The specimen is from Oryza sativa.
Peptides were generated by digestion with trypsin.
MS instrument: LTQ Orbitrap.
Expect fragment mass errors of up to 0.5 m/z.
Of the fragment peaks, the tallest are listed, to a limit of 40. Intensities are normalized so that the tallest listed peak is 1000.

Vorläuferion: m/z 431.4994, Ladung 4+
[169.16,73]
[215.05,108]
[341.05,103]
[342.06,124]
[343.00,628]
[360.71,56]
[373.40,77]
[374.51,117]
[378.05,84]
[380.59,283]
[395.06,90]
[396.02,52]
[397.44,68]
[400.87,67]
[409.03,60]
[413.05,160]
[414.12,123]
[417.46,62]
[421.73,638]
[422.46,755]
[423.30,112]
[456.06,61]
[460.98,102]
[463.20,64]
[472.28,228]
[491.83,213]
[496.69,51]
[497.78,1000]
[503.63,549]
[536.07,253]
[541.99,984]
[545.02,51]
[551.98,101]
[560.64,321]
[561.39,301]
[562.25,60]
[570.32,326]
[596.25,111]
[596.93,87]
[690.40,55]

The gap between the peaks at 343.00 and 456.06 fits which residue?
Measured gap 113.06 versus residue mass 113.08: a match to leucine or isoleucine (L/I).

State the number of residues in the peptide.
16 residues in total.

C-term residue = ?
K, that is, lysine.

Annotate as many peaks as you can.
y15 3+ = 541.99; y8 2+ = 421.73; b3 = 343.00; y14 3+ = 503.63; y11 2+ = 570.32; y5 = 561.39; y11 3+ = 380.59; y9 2+ = 472.28; b2 = 215.05; y13 3+ = 460.98; y9-H2O 2+ = 463.20; b4 = 456.06; y5 iso1 = 562.25

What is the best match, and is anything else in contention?
1. VDQLKPVTSGHTLTVK (confident, 99%)

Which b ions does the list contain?
b2, b3 and b4.

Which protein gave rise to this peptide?
Os01g0238600 protein (Os01g0238600, A0A0N7KCM7), residues 20 to 35.

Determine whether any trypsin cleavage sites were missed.
None were missed.

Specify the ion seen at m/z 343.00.
The peak at m/z 343.00 is the ion b3, which here means the first 3 residues (VDQ), charge 1+.